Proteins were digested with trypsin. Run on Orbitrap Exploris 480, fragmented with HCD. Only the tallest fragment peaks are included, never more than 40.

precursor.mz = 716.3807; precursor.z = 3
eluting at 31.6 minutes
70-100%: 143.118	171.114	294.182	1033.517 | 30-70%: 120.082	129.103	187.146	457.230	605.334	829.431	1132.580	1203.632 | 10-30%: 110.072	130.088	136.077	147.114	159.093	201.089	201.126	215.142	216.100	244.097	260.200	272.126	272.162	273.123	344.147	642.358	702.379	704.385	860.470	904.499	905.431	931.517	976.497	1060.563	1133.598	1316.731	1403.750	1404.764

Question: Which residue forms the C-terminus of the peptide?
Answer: K = lysine.

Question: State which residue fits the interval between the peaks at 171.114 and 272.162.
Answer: With a residue mass of 101.048, threonine (T) matches the gap of 101.048.

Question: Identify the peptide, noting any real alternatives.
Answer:
  VATTGNTVSLAVGFSHPVDFK, near certain

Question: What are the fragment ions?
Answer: immonium H 110.07, immonium F 120.08, y1-H2O 129.10, y1-NH3 130.09, a2 143.12, y1 147.11, b2 171.11, int. TV 201.13, int. NT 216.10, b3 272.16, int. TGN 273.12, y2 294.18, y5 605.33, y13 2+ 702.38, y7 829.43, y8 976.50, y9 1033.52, y10 1132.58, y11 1203.63, y12 1316.73, y13 1403.75, y13 isotope 1404.76

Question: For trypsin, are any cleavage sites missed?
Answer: Zero missed sites.